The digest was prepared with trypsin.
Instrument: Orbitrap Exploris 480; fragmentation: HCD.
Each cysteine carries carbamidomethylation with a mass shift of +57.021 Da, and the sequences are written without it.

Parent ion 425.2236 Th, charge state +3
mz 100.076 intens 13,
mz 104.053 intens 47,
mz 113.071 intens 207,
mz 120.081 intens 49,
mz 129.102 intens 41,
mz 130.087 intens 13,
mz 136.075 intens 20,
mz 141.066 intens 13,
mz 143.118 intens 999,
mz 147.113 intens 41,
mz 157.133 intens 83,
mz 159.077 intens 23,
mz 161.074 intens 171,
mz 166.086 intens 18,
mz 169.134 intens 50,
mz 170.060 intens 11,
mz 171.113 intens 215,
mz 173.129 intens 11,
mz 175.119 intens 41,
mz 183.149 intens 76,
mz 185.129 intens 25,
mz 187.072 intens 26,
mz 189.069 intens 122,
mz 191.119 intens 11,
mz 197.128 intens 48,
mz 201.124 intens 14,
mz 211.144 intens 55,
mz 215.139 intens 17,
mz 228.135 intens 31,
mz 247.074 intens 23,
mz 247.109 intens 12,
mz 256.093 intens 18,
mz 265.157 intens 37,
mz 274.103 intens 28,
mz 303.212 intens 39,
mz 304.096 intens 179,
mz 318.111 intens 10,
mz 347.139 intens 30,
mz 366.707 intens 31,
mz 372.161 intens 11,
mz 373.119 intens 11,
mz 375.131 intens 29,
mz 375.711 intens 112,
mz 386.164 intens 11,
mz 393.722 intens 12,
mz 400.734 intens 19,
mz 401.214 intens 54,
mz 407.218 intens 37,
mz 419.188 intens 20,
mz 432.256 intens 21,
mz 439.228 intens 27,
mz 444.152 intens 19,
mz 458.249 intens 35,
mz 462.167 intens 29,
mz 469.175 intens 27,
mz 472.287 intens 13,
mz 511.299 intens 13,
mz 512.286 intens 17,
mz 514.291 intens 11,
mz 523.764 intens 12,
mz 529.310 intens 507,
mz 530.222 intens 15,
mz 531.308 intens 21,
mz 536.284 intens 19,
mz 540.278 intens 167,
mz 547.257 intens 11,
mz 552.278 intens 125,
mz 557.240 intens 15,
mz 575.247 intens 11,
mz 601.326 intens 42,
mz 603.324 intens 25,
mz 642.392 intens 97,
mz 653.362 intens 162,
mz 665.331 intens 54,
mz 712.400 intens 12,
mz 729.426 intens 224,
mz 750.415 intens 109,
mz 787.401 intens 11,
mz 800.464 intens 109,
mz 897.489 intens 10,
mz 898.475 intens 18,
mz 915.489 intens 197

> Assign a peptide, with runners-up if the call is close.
{"AVGMDASLPERK": "high, 99%"}

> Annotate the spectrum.
m/z 143.118: a2
m/z 529.310: y4
m/z 729.426: y6
m/z 171.113: b2
m/z 915.489: y8
m/z 304.096: int GMD
m/z 161.074: int GM-CO
m/z 552.278: y10²⁺
m/z 189.069: int GM
m/z 800.464: y7
m/z 642.392: y5
m/z 183.149: int LP-CO
m/z 211.144: int LP
m/z 104.053: imm M
m/z 129.102: y1-H2O
m/z 147.113: y1
m/z 303.212: y2
m/z 265.157: y4²⁺
m/z 458.249: y8²⁺
m/z 228.135: b3
m/z 375.131: int GMDA
m/z 274.103: int DAS
m/z 187.072: int DA
m/z 247.074: int MD
m/z 159.077: int AS
m/z 432.256: y3
m/z 400.734: y7²⁺
m/z 256.093: int DAS-H2O
m/z 512.286: y4-NH3
m/z 201.124: int SL
m/z 511.299: y4-H2O
m/z 130.087: y1-NH3
m/z 141.066: int AS-H2O
m/z 523.764: y9²⁺
m/z 712.400: y6-NH3
m/z 173.129: int SL-CO
m/z 897.489: y8-H2O
m/z 318.111: int MDA
Probable co-eluting peptide: VPLTTYR, charge 2, m/z 425.24; its peaks: y1 175.119, b2 197.128, y3 439.228, y4 540.278, y5 653.362, y6 750.415